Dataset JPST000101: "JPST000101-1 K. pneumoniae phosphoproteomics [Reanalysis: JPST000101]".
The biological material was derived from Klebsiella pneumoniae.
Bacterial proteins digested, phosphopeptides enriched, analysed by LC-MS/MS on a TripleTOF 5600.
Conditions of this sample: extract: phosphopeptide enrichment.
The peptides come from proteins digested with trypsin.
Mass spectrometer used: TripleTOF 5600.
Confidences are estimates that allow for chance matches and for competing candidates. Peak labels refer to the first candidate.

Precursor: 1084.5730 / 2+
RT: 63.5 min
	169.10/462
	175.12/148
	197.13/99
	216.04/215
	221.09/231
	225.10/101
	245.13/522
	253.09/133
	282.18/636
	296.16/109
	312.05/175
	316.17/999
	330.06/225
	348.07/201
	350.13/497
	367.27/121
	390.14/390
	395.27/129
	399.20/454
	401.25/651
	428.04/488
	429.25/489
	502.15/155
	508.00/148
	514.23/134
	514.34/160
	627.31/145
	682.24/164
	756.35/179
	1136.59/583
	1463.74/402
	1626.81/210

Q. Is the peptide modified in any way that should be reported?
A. No modification to report.

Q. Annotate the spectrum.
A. 169.10 PA internal | 197.13 PV internal | 221.09 YG internal | 225.10 DH-CO internal | 245.13 b(2) | 253.09 DH internal | 282.18 PAI internal | 316.17 b(3) | 395.27 PAII internal | 399.20 y(3) | 401.25 a(4) | 429.25 b(4) | 514.23 y(4) | 627.31 y(5) | 756.35 y(6) | 1136.59 y(10) | 1463.74 y(15) | 1626.81 y(16)

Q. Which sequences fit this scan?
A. FPAIIYGGAAAPVAIELDHDK
Confidence: confident